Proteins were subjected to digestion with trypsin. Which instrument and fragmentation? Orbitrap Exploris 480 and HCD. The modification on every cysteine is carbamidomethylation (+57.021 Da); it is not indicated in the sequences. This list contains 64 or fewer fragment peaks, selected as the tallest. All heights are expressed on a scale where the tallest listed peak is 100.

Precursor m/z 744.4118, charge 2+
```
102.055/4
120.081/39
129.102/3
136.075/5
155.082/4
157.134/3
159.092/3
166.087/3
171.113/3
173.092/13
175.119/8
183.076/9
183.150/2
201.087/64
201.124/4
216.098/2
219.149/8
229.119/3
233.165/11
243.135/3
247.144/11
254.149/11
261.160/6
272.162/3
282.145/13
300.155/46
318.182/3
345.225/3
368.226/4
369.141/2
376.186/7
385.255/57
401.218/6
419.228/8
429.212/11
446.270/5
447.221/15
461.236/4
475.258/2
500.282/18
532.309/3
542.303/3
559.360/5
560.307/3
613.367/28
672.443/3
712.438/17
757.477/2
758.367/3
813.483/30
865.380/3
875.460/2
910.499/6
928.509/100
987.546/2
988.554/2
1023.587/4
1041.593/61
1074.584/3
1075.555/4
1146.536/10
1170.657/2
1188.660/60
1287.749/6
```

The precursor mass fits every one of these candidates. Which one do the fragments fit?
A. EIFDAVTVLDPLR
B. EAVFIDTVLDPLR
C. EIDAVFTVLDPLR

Candidate B. Matched b and y ions: 9 for A, 13 for B and 9 for C.

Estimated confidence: 0.99
Assignments: 175.119 (y1), 385.255 (y3), 500.282 (y4), 613.367 (y5), 712.438 (y6), 813.483 (y7), 928.509 (y8), 1041.593 (y9), 1188.660 (y10), 201.087 (b2), 300.155 (b3), 447.221 (b4), 560.307 (b5), 368.226 (y3-NH3), 910.499 (y8-H2O), 1023.587 (y9-H2O), 1170.657 (y10-H2O), 183.076 (b2-H2O), 282.145 (b3-H2O), 429.212 (b4-H2O), 758.367 (b7-H2O), 102.055 (a1), 173.092 (a2), 272.162 (a3), 419.228 (a4), 532.309 (a5), 171.113 (int(AV)), 201.124 (int(TV)), 219.149 (int(VF-CO)), 229.119 (int(ID)), 233.165 (int(FI-CO)), 247.144 (int(VF)), 261.160 (int(FI)), 318.182 (int(AVF)), 376.186 (int(FID)), 475.258 (int(VFID)), 120.081 (F immonium)
Likely also present: EGEAVGPWAGSLSDEALLTGLR/3 at m/z 743.37, with 345.225 (y3), 446.270 (y4), 559.360 (y5), 672.443 (y6), 987.546 (y9), 1074.584 (y10)